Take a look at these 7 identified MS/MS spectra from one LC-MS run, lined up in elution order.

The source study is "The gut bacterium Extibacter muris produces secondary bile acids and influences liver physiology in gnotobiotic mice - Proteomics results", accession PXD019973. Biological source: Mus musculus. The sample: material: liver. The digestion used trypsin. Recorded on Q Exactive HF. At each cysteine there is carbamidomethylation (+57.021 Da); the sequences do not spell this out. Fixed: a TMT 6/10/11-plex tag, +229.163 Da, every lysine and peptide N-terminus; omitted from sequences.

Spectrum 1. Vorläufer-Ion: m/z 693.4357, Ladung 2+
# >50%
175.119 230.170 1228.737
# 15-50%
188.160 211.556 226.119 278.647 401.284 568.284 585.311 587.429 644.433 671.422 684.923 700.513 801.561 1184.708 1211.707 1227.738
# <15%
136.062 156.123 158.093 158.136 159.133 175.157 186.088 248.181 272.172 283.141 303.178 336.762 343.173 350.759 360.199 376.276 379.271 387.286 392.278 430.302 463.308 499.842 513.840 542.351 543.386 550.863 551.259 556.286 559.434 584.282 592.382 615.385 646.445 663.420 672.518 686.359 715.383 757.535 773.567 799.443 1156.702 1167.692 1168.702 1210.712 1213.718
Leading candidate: KLTPQGQR (prob. 99%)
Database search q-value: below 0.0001
Annotated peaks: 175.12 is y1+ | 303.18 is y2+ | 360.20 is y3+ | 585.31 is y5+ | 686.36 is y6+ | 799.44 is y7+ | 587.43 is b1+ | 700.51 is b2+ | 801.56 is b3+ | 513.84 is b5++ | 542.35 is b6++ | 158.09 is y1-NH3+ | 343.17 is y3-NH3+ | 568.28 is y5-NH3+ | 559.43 is a1+ | 672.52 is a2+ | 773.57 is a3+ | 684.92 is precursor-NH3++ | 283.14 is int(PQG) | 230.17 is cleaved tag

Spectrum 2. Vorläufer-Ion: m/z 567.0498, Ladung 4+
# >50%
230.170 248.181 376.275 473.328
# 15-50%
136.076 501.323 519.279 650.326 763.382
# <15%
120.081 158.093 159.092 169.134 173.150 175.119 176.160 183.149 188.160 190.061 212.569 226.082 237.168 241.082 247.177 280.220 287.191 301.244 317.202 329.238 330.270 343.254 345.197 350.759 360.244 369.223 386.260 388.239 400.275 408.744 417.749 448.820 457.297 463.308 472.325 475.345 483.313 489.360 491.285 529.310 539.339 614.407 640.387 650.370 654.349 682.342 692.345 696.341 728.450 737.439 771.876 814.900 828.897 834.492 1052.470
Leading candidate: VATLNSEEENDPPTYK (prob. 90%)
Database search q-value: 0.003
Annotated peaks: 376.28 is y1+ | 539.34 is y2+ | 640.39 is y3+ | 737.44 is y4+ | 369.22 is y4++ | 834.49 is y5+ | 417.75 is y5++ | 329.24 is b1+ | 400.28 is b2+ | 501.32 is b3+ | 614.41 is b4+ | 728.45 is b5+ | 408.74 is y5-H2O++ | 483.31 is b3-H2O+ | 301.24 is a1+ | 473.33 is a3+ | 136.08 is Imm-Y | 230.17 is cleaved tag

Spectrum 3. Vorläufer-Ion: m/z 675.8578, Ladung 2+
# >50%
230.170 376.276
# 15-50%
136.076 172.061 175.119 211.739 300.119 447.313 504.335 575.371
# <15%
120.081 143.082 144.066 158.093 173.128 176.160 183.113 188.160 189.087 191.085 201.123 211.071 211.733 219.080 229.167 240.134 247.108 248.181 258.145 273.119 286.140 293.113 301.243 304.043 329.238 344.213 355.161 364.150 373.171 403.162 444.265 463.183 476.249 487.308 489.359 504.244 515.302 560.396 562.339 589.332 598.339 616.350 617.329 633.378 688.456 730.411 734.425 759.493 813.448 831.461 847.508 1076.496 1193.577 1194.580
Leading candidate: NCLLTVMDR (prob. 99%)
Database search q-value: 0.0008
Annotated peaks: 175.12 is y1+ | 344.21 is b1+ | 504.24 is b2+ | 617.33 is b3+ | 730.41 is b4+ | 831.46 is b5+ | 158.09 is y1-NH3+ | 273.12 is y2-NH3+ | 813.45 is b5-H2O+ | 476.25 is a2+ | 589.33 is a3+ | 230.17 is cleaved tag

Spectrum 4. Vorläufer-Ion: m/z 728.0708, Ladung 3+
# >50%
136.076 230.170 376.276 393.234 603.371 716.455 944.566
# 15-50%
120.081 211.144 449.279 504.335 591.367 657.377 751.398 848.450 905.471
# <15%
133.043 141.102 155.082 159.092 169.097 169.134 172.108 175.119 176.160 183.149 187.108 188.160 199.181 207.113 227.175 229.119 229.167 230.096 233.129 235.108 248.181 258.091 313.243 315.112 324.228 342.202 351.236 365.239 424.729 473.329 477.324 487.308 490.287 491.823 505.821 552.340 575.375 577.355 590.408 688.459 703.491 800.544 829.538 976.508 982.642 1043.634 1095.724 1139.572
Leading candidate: YPLLLDVYAGPCSQK (prob. 99%)
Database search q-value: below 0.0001
Annotated peaks: 376.28 is y1+ | 504.34 is y2+ | 591.37 is y3+ | 751.40 is y4+ | 848.45 is y5+ | 424.73 is y5++ | 905.47 is y6+ | 976.51 is y7+ | 1139.57 is y8+ | 393.23 is b1+ | 490.29 is b2+ | 603.37 is b3+ | 716.46 is b4+ | 829.54 is b5+ | 944.57 is b6+ | 1043.63 is b7+ | 487.31 is y2-NH3+ | 365.24 is a1+ | 575.38 is a3+ | 688.46 is a4+ | 155.08 is int(GP) | 183.15 is int(PL-CO) | 199.18 is int(LL-CO) | 207.11 is int(YA-CO) | 211.14 is int(PL) | 227.18 is int(LL) | 229.12 is int(LD) | 230.10 is int(PC-CO) | 235.11 is int(YA) | 258.09 is int(PC) | 315.11 is int(GPC) | 324.23 is int(PLL) | 342.20 is int(LLD) | 552.34 is int(PLLLD) | 133.04 is Imm-C(cam) | 136.08 is Imm-Y | 230.17 is cleaved tag

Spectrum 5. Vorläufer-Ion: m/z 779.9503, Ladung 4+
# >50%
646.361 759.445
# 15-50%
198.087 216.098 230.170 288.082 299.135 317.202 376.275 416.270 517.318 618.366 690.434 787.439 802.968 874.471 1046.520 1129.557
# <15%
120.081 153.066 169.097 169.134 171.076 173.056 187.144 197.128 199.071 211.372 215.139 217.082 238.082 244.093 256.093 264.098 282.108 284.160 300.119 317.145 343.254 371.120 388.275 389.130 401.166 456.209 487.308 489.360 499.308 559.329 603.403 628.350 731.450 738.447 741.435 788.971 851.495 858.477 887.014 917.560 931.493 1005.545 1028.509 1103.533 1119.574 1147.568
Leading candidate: ISELDAFLKEPALNEANLSNLK (prob. 99%)
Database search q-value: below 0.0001
Annotated peaks: 376.28 is y1+ | 489.36 is y2+ | 603.40 is y3+ | 690.43 is y4+ | 917.56 is y6+ | 343.25 is b1+ | 559.33 is b3+ | 787.44 is b5+ | 858.48 is b6+ | 1005.55 is b7+ | 738.45 is b9++ | 802.97 is b10++ | 851.50 is b11++ | 887.01 is b12++ | 759.45 is a5+ | 120.08 is Imm-F | 230.17 is cleaved tag

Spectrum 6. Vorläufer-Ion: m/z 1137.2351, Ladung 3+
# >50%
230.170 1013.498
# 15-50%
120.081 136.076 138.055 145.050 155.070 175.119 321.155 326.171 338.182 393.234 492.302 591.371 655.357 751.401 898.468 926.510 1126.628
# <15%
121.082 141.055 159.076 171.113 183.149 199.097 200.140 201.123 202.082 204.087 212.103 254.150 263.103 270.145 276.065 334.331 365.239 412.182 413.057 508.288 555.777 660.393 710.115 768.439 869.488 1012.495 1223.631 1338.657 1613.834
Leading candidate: YVVCFDPLDGSSNIDCLVSIGTIFGIYR (prob. 99%)
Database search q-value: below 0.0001
Annotated peaks: 175.12 is y1+ | 338.18 is y2+ | 508.29 is y4+ | 655.36 is y5+ | 768.44 is y6+ | 869.49 is y7+ | 926.51 is y8+ | 1126.63 is y10+ | 1613.83 is y14+ | 393.23 is b1+ | 492.30 is b2+ | 591.37 is b3+ | 751.40 is b4+ | 898.47 is b5+ | 1013.50 is b6+ | 1223.63 is b8+ | 1338.66 is b9+ | 321.16 is y2-NH3+ | 365.24 is a1+ | 159.08 is int(GT) | 171.11 is int(IG) | 201.12 is int(SI) | 202.08 is int(SN) | 263.10 is int(FD) | 276.07 is int(DC) | 326.17 is int(DPL) | 120.08 is Imm-F | 136.08 is Imm-Y | 230.17 is cleaved tag | 121.08 is Imm-F M+1

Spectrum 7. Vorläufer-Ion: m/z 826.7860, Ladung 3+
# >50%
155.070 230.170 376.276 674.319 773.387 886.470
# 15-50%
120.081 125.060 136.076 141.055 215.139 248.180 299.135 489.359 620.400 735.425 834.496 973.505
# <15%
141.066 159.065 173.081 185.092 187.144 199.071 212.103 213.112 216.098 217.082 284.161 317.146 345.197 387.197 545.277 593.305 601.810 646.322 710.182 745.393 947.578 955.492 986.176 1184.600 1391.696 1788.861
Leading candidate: DAEEVISQTIDTIVDMIK (prob. 99%)
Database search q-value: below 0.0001
Annotated peaks: 376.28 is y1+ | 489.36 is y2+ | 620.40 is y3+ | 735.43 is y4+ | 834.50 is y5+ | 947.58 is y6+ | 345.20 is b1+ | 545.28 is b3+ | 674.32 is b4+ | 773.39 is b5+ | 886.47 is b6+ | 973.51 is b7+ | 955.49 is b7-H2O+ | 1184.60 is b9-H2O+ | 646.32 is a4+ | 745.39 is a5+ | 187.14 is int(TI-CO) | 199.07 is int(DT-H2O) | 215.14 is int(TI) | 216.10 is int(SQ) | 217.08 is int(DT) | 299.14 is int(SQT-H2O) | 317.15 is int(SQT) | 230.17 is cleaved tag